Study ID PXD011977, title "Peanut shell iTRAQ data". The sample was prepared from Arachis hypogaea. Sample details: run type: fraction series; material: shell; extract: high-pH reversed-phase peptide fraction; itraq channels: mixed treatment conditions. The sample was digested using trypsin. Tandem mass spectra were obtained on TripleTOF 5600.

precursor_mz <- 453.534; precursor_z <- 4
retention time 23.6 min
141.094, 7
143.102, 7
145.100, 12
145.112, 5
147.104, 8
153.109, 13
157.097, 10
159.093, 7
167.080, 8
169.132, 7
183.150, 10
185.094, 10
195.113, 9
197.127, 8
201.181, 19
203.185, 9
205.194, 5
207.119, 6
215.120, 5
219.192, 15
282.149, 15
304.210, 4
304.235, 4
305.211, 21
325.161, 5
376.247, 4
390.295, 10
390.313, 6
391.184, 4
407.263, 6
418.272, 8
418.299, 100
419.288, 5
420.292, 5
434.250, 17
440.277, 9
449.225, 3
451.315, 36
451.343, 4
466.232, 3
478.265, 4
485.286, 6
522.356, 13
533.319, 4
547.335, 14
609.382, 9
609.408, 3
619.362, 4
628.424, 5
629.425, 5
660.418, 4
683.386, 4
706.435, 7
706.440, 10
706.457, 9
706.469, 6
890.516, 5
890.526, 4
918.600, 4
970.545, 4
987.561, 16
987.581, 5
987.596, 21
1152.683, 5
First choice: (itraq8)-IPIPVPPSPSAK(itraq8)
Confidence in the match: 0.99
Modified residues: an iTRAQ 8-plex tag on the N-terminus and an iTRAQ 8-plex tag on K12; Chemical formula: C71[13C]14H143N19[15N]2O21; Share of listed intensity explained: 38%; Bonds covered: 8 of 11; Measured neutral mass: 1810.107 Da; Order not shown by the fragments: P2-I3, P4-V5, P7-S8
Fragment assignments: [(451.315, "y1 +K(itraq8)"), (522.356, "y2 +A"), (609.382, "y3 +S"), (706.440, "y4 +P"), (890.526, "y6 +PS"), (987.581, "y7 +P"), (418.299, "b1 +(itraq8)-I"), (628.424, "b3 +PI"), (970.545, "y7-17"), (485.286, "y7-18^2"), (390.295, "a1"), (407.263, "int(PIPV)"), (466.232, "int(PPSPS)"), (478.265, "int(PVPPS)"), (305.211, "tag ion")]